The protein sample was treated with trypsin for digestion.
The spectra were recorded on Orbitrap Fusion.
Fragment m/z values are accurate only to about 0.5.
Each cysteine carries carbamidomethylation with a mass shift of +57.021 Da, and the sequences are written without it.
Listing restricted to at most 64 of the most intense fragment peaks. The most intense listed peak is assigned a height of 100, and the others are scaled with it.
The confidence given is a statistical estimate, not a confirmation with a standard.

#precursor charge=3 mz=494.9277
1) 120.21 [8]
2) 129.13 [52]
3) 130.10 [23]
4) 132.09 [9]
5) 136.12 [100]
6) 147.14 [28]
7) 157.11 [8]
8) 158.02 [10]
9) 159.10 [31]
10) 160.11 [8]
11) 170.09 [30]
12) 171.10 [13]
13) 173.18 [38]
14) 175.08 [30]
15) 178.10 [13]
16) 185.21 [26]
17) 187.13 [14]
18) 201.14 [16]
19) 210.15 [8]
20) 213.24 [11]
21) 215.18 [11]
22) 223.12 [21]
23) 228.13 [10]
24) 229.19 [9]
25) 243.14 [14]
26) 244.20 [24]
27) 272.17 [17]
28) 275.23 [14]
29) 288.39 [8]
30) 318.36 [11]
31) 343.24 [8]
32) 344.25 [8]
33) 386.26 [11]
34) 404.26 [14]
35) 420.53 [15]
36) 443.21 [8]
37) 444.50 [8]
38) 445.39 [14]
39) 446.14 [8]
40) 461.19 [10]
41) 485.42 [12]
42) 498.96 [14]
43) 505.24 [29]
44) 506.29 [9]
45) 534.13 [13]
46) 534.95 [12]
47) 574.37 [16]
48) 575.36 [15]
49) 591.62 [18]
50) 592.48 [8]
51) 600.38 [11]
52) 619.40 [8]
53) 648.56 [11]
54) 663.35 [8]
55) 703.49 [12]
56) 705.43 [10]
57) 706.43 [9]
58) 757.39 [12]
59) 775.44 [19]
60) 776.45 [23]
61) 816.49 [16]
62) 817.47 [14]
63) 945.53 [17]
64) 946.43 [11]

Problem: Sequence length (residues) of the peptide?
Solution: Residues: 13.

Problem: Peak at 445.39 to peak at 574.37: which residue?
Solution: The residue matching the gap of 128.98 is glutamate (E), residue mass 129.04.

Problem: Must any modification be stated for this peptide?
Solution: Modifications to report: none.

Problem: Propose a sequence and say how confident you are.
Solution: YSSSLELEEAVKK
Confidence in the match: confident
Close rivals: none in contention

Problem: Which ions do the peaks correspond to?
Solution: immonium Y = 136.12 | y1-18 = 129.13 | y1 = 147.14 | a2 = 223.12 | y8 = 945.53 | y7 = 816.49 | y5 = 574.37 | y4 = 445.39 | y2 = 275.23 | y6 = 703.49 | y8 13C = 946.43

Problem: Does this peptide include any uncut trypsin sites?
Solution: The number of missed sites is 1: after K12.

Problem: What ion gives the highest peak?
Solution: The peak at m/z 136.12 is the ion immonium Y, which here means the immonium ion of tyrosine.

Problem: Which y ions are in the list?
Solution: y1, y2, y4, y5, y6, y7 and y8.

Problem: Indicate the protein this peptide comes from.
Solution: Alanine dehydrogenase (ald, A0QVQ8), residues 219 to 231.